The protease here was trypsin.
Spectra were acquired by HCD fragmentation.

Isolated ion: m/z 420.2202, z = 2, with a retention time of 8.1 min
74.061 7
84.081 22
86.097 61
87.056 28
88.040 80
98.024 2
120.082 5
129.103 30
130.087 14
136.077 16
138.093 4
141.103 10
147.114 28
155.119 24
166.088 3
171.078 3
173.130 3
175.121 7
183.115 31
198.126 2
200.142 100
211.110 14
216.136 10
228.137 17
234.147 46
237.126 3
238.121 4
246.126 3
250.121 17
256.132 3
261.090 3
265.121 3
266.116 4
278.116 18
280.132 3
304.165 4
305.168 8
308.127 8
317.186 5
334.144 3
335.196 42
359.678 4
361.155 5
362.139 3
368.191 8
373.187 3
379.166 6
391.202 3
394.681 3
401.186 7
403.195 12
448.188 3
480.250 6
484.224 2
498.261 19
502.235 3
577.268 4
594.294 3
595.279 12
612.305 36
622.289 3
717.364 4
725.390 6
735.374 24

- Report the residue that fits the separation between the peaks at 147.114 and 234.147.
  A residue mass of 87.032, that of serine (S), matches the observed gap of 87.033.

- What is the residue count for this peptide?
  Number of residues: 7.

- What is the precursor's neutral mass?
  Computed: 838.426 Da. Method: (m/z − 1.00728) × 2.

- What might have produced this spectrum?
  NLNYTSK
Estimated probability: 99%
Other candidates: none found

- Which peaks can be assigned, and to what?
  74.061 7 Imm-T
84.081 22 Imm-K-NH3
86.097 61 Imm-L/I
87.056 28 a1
88.040 80 none
98.024 2 none
120.082 5 none
129.103 30 y1-H2O
130.087 14 y1-NH3
136.077 16 Imm-Y
138.093 4 none
141.103 10 none
147.114 28 y1
155.119 24 none
166.088 3 none
171.078 3 none
173.130 3 none
175.121 7 none
183.115 31 none
198.126 2 none
200.142 100 a2
211.110 14 b2-NH3
216.136 10 y2-H2O
228.137 17 b2
234.147 46 y2
237.126 3 YT-CO internal
238.121 4 none
246.126 3 none
250.121 17 NY-CO internal
256.132 3 none
261.090 3 none
265.121 3 YT internal
266.116 4 none
278.116 18 NY internal
280.132 3 none
304.165 4 none
305.168 8 none
308.127 8 none
317.186 5 y3-H2O
334.144 3 none
335.196 42 y3
359.678 4 none
361.155 5 NYT-H2O internal
362.139 3 none
368.191 8 none
373.187 3 none
379.166 6 NYT internal
391.202 3 LNY internal
394.681 3 none
401.186 7 none
403.195 12 none
448.188 3 none
480.250 6 y4-H2O
484.224 2 none
498.261 19 y4
502.235 3 none
577.268 4 none
594.294 3 y5-H2O
595.279 12 y5-NH3
612.305 36 y5
622.289 3 none
717.364 4 none
725.390 6 y6
735.374 24 none

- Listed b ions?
  b2.

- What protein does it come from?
  Alpha-ketoglutarate-dependent sulfonate dioxygenase (JLP1, Q12358), residues 28 to 34.

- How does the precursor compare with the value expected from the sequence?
  The calculated value is m/z 420.2165, and the resulting error is +8.8 ppm.